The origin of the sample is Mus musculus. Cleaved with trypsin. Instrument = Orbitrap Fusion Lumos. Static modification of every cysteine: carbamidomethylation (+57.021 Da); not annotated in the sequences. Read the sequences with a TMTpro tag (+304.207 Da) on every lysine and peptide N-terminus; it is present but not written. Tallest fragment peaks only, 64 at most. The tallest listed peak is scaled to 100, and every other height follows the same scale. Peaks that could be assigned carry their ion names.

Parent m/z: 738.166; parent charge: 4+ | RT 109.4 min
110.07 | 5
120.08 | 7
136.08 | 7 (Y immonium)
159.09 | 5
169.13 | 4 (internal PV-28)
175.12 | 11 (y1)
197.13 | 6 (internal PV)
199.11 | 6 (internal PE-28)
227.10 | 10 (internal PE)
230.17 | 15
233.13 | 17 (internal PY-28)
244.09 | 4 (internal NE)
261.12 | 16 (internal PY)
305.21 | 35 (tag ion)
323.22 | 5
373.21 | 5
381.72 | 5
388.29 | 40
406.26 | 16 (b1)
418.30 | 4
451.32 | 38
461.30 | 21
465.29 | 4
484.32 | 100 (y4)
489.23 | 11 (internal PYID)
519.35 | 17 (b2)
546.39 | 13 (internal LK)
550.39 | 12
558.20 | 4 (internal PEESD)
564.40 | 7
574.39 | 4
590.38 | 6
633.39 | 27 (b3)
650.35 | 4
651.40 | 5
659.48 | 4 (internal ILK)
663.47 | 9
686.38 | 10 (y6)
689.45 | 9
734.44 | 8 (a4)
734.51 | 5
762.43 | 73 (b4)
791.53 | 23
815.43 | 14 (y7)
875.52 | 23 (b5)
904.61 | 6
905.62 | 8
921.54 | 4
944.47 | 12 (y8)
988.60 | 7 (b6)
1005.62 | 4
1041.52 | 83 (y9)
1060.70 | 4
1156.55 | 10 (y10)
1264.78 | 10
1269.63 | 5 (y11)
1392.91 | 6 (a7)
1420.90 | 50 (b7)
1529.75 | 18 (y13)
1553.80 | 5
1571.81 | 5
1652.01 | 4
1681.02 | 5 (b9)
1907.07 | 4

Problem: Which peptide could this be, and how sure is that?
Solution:
- TINEILKPYIDPEESDPVIR [0.99]

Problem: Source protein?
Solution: Box C/D snoRNA protein 1 (Znhit6, Q3UFB2), residues 360 to 379.

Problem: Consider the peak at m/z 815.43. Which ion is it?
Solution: That's y7 at m/z 815.43, in other words the last 7 residues (ESDPVIR), charge 1+.